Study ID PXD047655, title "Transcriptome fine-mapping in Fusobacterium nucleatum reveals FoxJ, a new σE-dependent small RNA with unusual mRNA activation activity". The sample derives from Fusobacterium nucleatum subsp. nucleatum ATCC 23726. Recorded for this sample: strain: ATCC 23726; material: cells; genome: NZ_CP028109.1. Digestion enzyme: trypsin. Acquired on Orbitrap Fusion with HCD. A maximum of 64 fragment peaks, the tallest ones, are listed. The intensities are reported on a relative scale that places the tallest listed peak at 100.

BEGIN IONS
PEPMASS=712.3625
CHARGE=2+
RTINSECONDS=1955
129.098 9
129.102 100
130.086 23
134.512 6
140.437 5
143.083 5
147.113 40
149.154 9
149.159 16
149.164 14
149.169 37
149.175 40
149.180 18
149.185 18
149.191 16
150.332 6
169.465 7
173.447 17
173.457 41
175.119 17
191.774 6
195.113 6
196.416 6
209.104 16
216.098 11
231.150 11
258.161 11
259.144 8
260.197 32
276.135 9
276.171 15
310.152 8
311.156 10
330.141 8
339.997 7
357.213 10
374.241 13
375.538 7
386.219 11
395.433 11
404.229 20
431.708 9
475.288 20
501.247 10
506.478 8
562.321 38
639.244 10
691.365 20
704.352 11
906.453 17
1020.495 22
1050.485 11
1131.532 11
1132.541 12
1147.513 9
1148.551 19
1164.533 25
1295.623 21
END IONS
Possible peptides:
1) KFQNSQESTNIK (almost certain, 99%)
Mods: none
Molecular formula: C60H98N18O22
Intensity explained: 57%
Backbone bonds with an ion: 10 of 11
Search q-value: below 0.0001
Species: Fusobacterium nucleatum
Neutral mass: 1422.710 Da
What each peak is: 147.113: y1; 260.197: y2; 374.241: y3; 475.288: y4; 562.321: y5; 691.365: y6; 906.453: y8; 1020.495: y9; 1148.551: y10; 1295.623: y11; 276.171: b2; 404.229: b3; 431.708: b7^2; 1050.485: b9; 1164.533: b10; 129.102: y1-18; 130.086: y1-17; 357.213: y3-17; 1131.532: y10-17; 258.161: b2-18; 259.144: b2-17; 386.219: b3-18; 501.247: b4-17; 216.098: int(SQ); 276.135: int(FQ); 330.141: int(QNS); 1132.541: y10-17 M+1